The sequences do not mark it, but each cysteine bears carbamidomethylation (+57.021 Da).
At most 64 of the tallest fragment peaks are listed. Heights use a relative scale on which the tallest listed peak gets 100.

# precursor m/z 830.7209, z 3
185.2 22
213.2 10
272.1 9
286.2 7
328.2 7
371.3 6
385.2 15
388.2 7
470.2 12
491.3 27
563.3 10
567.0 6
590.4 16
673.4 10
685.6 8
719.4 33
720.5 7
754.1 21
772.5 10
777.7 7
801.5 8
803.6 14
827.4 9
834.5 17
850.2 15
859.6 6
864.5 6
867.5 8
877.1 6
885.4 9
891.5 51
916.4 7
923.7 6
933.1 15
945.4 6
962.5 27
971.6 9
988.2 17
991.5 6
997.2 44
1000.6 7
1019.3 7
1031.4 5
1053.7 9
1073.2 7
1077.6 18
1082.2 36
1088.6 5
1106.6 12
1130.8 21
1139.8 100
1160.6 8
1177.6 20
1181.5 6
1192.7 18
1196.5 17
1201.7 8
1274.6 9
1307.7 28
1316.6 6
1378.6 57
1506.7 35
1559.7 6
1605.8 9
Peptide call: VLDGIEEEVKADDDAGDEVGTTGR
Assignment confidence: 99%
Modified residues: none; Calculated monoisotopic mass: 2489.1405 Da; Precursor mass error: +0.1 ppm; Explained intensity: 68%; Bond coverage: 16 of 23; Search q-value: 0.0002; Measured neutral mass: 2489.141 Da; Stretches of unproven order: V1-L2, G20-R24
Peak assignments: 491.3 = y5+ | 590.4 = y6+ | 719.4 = y7+ | 834.5 = y8+ | 891.5 = y9+ | 962.5 = y10+ | 1077.6 = y11+ | 1192.7 = y12+ | 1307.7 = y13+ | 1378.6 = y14+ | 1506.7 = y15+ | 754.1 = y15++ | 1605.8 = y16+ | 803.6 = y16++ | 997.2 = y19++ | 1053.7 = y20++ | 1082.2 = y21++ | 1139.8 = y22++ | 213.2 = b2+ | 328.2 = b3+ | 385.2 = b4+ | 885.4 = b8+ | 1000.6 = b19++ | 945.4 = y10-NH3+ | 923.7 = y18-H2O++ | 1073.2 = y21-H2O++ | 867.5 = b8-H2O+ | 991.5 = b19-H2O++ | 185.2 = a2+ | 720.5 = y7+ iso1

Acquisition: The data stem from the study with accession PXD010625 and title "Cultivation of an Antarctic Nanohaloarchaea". Protease for the digest: trypsin. Source instrument: Orbitrap Fusion Lumos. Fragment masses are of low resolution, good to about 0.5 m/z.